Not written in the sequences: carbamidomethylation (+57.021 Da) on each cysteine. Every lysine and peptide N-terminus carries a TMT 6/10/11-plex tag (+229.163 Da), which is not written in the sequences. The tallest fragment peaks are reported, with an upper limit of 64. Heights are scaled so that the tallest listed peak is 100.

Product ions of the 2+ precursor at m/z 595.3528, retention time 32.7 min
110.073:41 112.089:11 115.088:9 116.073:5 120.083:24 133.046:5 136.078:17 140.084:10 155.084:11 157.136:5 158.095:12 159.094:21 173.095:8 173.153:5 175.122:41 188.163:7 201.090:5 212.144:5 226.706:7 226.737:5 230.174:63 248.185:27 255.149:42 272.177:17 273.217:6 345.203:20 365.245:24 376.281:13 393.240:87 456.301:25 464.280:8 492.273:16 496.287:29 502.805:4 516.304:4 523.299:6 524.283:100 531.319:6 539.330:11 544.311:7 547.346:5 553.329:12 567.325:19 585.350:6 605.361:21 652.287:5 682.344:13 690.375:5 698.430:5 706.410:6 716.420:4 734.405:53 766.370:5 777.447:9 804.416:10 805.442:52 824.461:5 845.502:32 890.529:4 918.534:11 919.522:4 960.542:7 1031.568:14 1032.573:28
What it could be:
- DFLEALPR (prob. 0.99)
Theoretical neutral mass: 1188.6706 Da; Error: +17.2 ppm; Intensity explained: 44%; Cleavages seen: 7 of 7; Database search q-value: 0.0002; Order taken from the database: none
Ion assignments:
- cleaved tag, 230.174
- b(4), 734.405
- b(5), 805.442
- y(2)-NH3, 255.149
- y(1), 175.122
- y(7), 845.502
- y(4), 456.301
- imm F, 120.083
- b(3), 605.361
- b(1), 345.203
- y(2), 272.177
- b(2), 492.273
- y(1)-NH3, 158.095
- b(6), 918.534
- imm R-NH3, 112.089
- a(5), 777.447
- a(2), 464.280
- y(5), 585.350
- a(4), 706.410
- y(6), 698.430
- b(6) iso1, 919.522
- a(6), 890.529

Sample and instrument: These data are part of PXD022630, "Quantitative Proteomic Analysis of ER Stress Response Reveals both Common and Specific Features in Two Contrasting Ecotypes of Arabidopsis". The biological source of the sample is Arabidopsis thaliana. Experimental condition: material: whole seedlings. The protease here was trypsin. Fragment spectra were generated by HCD and measured on Q Exactive.